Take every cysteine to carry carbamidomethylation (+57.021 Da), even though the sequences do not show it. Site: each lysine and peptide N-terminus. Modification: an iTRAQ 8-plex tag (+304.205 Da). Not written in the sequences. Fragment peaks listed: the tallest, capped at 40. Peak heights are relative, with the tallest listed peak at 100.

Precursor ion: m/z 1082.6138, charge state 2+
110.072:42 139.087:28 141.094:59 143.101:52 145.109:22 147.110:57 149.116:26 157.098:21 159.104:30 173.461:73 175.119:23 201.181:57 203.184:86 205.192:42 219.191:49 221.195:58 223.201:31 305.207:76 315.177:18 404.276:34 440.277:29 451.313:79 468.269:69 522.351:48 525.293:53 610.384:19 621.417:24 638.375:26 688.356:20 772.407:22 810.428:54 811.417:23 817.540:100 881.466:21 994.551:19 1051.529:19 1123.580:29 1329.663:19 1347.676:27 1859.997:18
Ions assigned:
mz,ion
817.54,y5
451.31,y1
468.27,b1
810.43,b5
525.29,b2
522.35,y2
110.07,imm. H
440.28,a1
1123.58,b8
1347.68,b10
638.38,b3
621.42,y3
772.41,b12^2
881.47,b6
994.55,b7
610.38,a3
1329.66,b10-18
Interpretation: YGIGDALESHPVVAK (confidence 99%)
Elemental formula: C84[13C]14H158N24[15N]2O28; Monoisotopic mass: 2163.2149 Da; Precursor error: -0.9 ppm; Bond coverage: 11 of 14; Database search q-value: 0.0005; Neutral mass: 2163.213 Da

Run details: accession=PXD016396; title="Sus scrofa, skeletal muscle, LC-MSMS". Sample source (organism): Sus scrofa domesticus. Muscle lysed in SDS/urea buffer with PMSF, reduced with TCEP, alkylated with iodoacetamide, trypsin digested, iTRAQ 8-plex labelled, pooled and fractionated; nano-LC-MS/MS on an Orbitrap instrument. Recorded for this sample: run type: fraction series; strain: Duroc x Landrace x Large White crossbred; material: longissimus dorsi skeletal muscle; multiplexed diets: control (1.31% lysine), lysine deficiency (0.83% lysine), lysine rescue, pooled reference; fraction: 14. Digestion: trypsin. Peptides were fragmented with HCD and the spectra were recorded on Orbitrap Fusion.